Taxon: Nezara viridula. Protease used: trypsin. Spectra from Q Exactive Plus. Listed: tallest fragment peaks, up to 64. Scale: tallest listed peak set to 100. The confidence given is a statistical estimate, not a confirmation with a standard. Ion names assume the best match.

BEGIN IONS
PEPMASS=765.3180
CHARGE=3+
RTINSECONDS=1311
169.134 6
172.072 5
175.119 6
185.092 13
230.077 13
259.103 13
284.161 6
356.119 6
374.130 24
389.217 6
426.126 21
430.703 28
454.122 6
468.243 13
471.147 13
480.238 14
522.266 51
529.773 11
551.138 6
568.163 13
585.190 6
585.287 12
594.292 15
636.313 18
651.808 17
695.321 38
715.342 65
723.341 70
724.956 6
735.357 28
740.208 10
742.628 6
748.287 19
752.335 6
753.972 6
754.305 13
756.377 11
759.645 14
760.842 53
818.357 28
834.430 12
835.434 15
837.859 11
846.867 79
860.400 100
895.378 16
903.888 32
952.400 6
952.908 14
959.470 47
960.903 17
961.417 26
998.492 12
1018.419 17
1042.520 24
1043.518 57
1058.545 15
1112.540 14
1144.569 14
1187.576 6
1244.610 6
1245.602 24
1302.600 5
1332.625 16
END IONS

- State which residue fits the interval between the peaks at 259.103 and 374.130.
  The gap equals 115.027 and corresponds to aspartate (D), which has a residue mass of 115.027.

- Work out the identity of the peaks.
  172.072 [int GN], 175.119 [y1], 230.077 [int ND], 259.103 [b3], 356.119 [b4-H2O], 374.130 [b4], 430.703 [y7++], 471.147 [b5-NH3], 480.238 [y8++], 522.266 [y4], 529.773 [y9++], 585.190 [b6-NH3], 585.287 [y10-H2O++], 594.292 [y10++], 636.313 [y5], 651.808 [y11++], 695.321 [y12++], 723.341 [y6], 752.335 [y13-NH3++], 759.645 [precursor-NH3+++], 760.842 [y13++], 818.357 [y14++], 837.859 [y15-H2O++], 846.867 [y15++], 860.400 [y7], 895.378 [y16-NH3++], 903.888 [y16++], 952.400 [y17-NH3++], 959.470 [y8], 960.903 [y17++], 1018.419 [y18++], 1058.545 [y9], 1187.576 [y10], 1302.600 [y11]

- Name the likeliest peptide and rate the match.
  {"SGNDNNGDMSDEVVHSNPYSR": 0.99}

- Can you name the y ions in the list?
  y1, y4, y5, y6, y7, y8, y9, y10, y11, y12, y13, y14, y15, y16, y17 and y18.

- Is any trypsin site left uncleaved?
  No site was missed.

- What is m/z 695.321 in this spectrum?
  m/z 695.321 is due to y12++, that is, the last 12 residues (SDEVVHSNPYSR), charge 2+.

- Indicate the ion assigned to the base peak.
  Peak at m/z 860.400, assigned y7: the last 7 residues (HSNPYSR), charge 1+.